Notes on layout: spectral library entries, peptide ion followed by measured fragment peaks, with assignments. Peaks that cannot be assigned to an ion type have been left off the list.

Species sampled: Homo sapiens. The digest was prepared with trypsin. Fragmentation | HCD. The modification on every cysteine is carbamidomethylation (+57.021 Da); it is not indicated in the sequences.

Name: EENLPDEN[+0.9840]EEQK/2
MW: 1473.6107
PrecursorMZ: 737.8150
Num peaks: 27
102.055 16 a1
129.102 9 y1-H2O
130.087 6 y1-NH3
147.113 9 y1
213.087 7 internal PD
217.082 11 internal DE-CO
231.097 9 a2
241.082 15 b2-H2O
244.093 4 internal EN
245.077 9 internal DE
258.109 6 internal EQ
258.143 6 y2-NH3
259.092 18 b2
355.124 48 b3-H2O
373.135 32 b3
374.121 5 internal EN[+0.9840]E
440.212 8 internal NLPD
458.223 7 a4
468.210 4 b4-H2O
486.219 6 b4
495.207 9 y8++
533.257 9 y4
648.284 10 y5
777.328 8 y6
989.406 100 y8
1102.500 4 y9
1216.535 5 y10
Confidence in the match: 95%
Close rivals: EENLPDENEEQ[+0.9840]K: 5%

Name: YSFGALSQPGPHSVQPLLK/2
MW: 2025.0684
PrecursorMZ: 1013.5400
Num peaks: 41
120.081 11 imm F
129.102 4 y1-H2O
136.076 15 imm Y
147.113 7 y1
183.149 2 internal PL-CO
211.144 6 internal PL
251.104 6 b2
260.197 9 y2
276.134 7 internal FGA
292.130 3 internal SFG
329.180 3 internal LSQ
363.166 9 internal SFGA
373.280 2 y3
470.334 32 y4
498.233 7 a5
508.220 7 b5-H2O
526.231 7 b5
581.367 8 y5-NH3
586.842 10 y11++
598.395 4 y5
611.318 3 a6
621.312 6 b6-H2O
639.314 7 b6
642.359 3 y12-NH3++
697.456 2 y6
726.344 3 b7
750.916 2 y14++
784.494 9 y7
814.958 3 y16++
836.397 3 b8-H2O
854.403 3 b8
888.487 2 y17++
1004.547 6 precursor-H2O++
1005.019 3 precursor-NH3++
1018.608 10 y9
1075.631 8 y10
1172.680 100 y11
1283.710 10 y12-NH3
1387.781 19 y13
1500.860 7 y14
1556.759 13 b15
Confidence in the match: 99%

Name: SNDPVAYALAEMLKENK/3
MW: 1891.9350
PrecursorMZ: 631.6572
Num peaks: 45
102.056 21 imm E
104.053 11 imm M
129.103 48 y1-H2O
130.087 12 y1-NH3
136.076 49 imm Y
147.113 28 y1
157.134 12 internal AL-CO
169.134 50 internal PV-CO
174.088 13 a2
185.056 37 b2-NH3
185.092 11 internal DP-CO
185.128 13 internal AL
197.129 37 internal PV
202.083 100 b2
207.113 16 internal AY-CO
213.087 23 internal DP
230.077 15 internal ND
235.108 18 internal AY
261.156 26 y2
268.166 34 internal PVA
300.083 43 b3-NH3
306.145 21 internal AYA
312.155 22 internal DPV
317.110 60 b3
383.194 18 internal DPVA
390.199 11 y3
397.136 20 b4-NH3
431.228 13 internal PVAY
502.268 15 internal EMLK
518.295 23 y4
526.287 18 y14+++
538.292 12 y9++
573.817 13 y10++
655.343 28 y11++
690.864 42 y12++
740.400 22 y13++
762.417 16 y6
788.926 70 y14++
846.437 23 y15++
891.465 22 y7
962.500 39 y8
1075.578 23 y9
1146.624 26 y10
1309.688 17 y11
1380.725 16 y12
Confidence in the match: 99%

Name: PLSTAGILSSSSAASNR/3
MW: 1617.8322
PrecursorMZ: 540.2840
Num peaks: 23
101.071 17 internal AG-CO
129.065 11 internal AG
147.076 10 internal SS-CO
157.060 13 internal SS-H2O
175.072 12 internal SS
183.149 38 a2
211.143 18 b2
289.164 10 y2
298.173 15 b3
376.195 51 y3
447.231 100 y4
499.283 15 a6
509.270 17 b6-H2O
518.270 66 y5
527.281 63 b6
605.299 95 y6
612.369 18 a7
640.362 68 b7
692.331 71 y7
752.395 41 y16-H2O++
753.457 12 b8
779.365 41 y8
866.393 95 y9
Confidence in the match: 99%